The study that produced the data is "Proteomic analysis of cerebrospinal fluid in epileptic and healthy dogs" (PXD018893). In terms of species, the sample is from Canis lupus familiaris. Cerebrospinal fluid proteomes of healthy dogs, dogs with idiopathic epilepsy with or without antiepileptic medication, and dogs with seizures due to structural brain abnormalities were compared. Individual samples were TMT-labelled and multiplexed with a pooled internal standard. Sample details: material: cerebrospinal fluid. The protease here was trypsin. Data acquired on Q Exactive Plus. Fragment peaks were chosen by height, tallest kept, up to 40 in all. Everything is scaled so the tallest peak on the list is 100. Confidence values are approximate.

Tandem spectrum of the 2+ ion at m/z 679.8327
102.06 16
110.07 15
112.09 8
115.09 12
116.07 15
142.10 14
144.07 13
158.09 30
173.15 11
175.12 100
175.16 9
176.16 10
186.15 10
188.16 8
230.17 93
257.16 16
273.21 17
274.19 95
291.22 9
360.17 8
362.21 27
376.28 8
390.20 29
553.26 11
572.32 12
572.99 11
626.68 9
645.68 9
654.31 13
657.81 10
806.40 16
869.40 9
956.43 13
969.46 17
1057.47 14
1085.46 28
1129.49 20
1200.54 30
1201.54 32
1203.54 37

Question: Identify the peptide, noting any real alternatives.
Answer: (+229.16)-C(+57.02)YTTNSEVR
Confidence: 99%
Next best: none found

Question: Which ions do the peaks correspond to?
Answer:
- immonium E, 102.06
- immonium R-NH3, 112.09
- y1-NH3, 158.09
- y1, 175.12
- tag ion, 230.17
- y2-NH3, 257.16
- y2, 274.19
- a1, 362.21
- b1, 390.20
- b2, 553.26
- b3, 654.31
- y7, 806.40
- b5, 869.40
- b6, 956.43
- y8, 969.46
- a7, 1057.47
- b7, 1085.46

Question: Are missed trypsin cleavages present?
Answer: There are none.